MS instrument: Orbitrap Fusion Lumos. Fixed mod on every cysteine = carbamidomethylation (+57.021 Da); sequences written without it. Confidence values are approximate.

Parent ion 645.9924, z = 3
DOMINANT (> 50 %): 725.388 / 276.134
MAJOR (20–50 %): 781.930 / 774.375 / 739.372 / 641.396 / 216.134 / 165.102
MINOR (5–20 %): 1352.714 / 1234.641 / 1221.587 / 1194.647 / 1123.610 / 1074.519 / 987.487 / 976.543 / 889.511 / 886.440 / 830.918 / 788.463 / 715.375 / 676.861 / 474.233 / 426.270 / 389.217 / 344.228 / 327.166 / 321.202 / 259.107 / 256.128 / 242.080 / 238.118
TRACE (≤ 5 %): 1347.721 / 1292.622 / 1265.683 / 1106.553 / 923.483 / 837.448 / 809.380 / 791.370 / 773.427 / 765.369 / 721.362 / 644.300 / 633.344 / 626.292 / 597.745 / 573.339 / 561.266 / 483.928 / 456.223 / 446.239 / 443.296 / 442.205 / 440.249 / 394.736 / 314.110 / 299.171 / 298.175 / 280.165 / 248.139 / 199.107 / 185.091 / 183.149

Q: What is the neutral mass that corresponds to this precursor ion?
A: 1934.955 Da, which is the difference m/z − 1.00728 multiplied by 3.

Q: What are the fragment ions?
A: 314.110 (y2 +S[Phospho]K), 442.205 (y3 +K), 739.372 (y6 +PTV), 886.440 (y7 +F), 987.487 (y8 +T), 1074.519 (y9 +S), 1221.587 (y10 +F), 1292.622 (y11 +A), 774.375 (y14++ +PSA), 830.918 (y15++ +L), 276.134 (b2 +FQ), 389.217 (b3 +L), 715.375 (b7), 216.134 (y2-H3PO4), 344.228 (y3-H3PO4), 443.296 (y4-H3PO4), 641.396 (y6-H3PO4), 721.362 (y6-H2O), 321.202 (y6-H3PO4++), 788.463 (y7-H3PO4), 394.736 (y7-H3PO4++), 889.511 (y8-H3PO4), 976.543 (y9-H3PO4), 1123.610 (y10-H3PO4), 1194.647 (y11-H3PO4), 1265.683 (y12-H3PO4), 633.344 (y12-H3PO4++), 1352.714 (y13-H3PO4), 676.861 (y13-H3PO4++), 725.388 (y14-H3PO4++), 765.369 (y14-H2O++), 781.930 (y15-H3PO4++), 259.107 (b2-NH3), 248.139 (a2), 185.091 (PS internal), 199.107 (PT internal), 238.118 (PSA-H2O internal), 256.128 (PSA internal), 280.165 (LPS-H2O internal), 298.175 (LPS internal), 327.166 (PSAA internal), 426.270 (PTVK internal), 474.233 (PSAAF internal), 561.266 (PSAAFS internal)

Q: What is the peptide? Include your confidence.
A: {"FQLPSAAFSTFPTVKS[Phospho]K": "confident"}

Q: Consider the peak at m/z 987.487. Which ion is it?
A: Assignment for m/z 987.487: y8, i.e. the last 8 residues (TFPTVKSK), charge 1+.

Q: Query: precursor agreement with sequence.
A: Using the theoretical m/z of 645.9920, one obtains an error of +0.5 ppm.